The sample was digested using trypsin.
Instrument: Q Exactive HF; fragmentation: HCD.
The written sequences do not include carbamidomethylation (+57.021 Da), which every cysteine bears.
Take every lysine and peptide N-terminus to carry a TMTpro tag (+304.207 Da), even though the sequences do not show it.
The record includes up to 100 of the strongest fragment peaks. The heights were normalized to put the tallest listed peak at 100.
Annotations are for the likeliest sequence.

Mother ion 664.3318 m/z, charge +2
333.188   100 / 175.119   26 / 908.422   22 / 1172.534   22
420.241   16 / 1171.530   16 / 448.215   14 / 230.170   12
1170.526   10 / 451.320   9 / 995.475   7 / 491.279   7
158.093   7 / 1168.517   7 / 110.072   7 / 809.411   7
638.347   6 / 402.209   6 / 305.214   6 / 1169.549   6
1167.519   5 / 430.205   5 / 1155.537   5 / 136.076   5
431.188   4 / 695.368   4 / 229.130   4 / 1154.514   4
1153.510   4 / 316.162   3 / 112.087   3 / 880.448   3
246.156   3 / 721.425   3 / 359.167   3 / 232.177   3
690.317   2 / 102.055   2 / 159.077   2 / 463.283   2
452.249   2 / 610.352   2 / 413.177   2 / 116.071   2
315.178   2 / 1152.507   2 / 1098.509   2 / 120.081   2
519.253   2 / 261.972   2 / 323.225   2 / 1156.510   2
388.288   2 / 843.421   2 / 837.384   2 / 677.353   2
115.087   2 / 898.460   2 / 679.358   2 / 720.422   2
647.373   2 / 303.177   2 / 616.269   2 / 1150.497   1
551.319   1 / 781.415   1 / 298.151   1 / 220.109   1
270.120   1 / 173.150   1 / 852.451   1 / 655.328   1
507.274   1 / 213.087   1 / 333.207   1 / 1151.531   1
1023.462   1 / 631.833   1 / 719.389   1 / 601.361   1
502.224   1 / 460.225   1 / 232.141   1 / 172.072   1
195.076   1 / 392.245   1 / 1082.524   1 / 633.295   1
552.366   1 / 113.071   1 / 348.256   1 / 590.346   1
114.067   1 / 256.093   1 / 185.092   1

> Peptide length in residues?
The peptide is 10 residues long.

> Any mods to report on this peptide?
Yes; deamidation on N7.

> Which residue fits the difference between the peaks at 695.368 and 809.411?
The spacing of 114.043 matches asparagine (N), whose residue mass is 114.043.

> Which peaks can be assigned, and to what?
112.087 (immonium R-NH3), 120.081 (immonium F), 158.093 (y1-NH3), 159.077 (SA internal), 172.072 (GN internal), 175.119 (y1), 229.130 (y2-NH3), 246.156 (y2), 305.214 (cleaved tag), 315.178 (y3-H2O), 316.162 (y3-NH3), 333.188 (y3), 392.245 (a1), 420.241 (b1), 430.205 (y4-H2O), 431.188 (y4-NH3), 448.215 (y4), 463.283 (a2), 491.279 (b2), 502.224 (y5-NH3), 519.253 (y5), 610.352 (a3), 616.269 (y6-NH3), 633.295 (y6), 638.347 (b3), 655.328 (precursor-H2O++), 677.353 (b4-H2O), 690.317 (y7), 695.368 (b4), 781.415 (a5), 809.411 (b5), 837.384 (y8), 852.451 (a6), 880.448 (b6), 908.422 (y9), 995.475 (b7)

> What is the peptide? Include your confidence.
1. DAFGNAN[+0.9840]SAR [firm, 99%]

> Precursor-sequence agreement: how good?
Error in ppm: +0.1 (calculated m/z 664.3317).

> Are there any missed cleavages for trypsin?
None present.

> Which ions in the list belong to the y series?
y1, y2, y3, y4, y5, y6, y7, y8 and y9.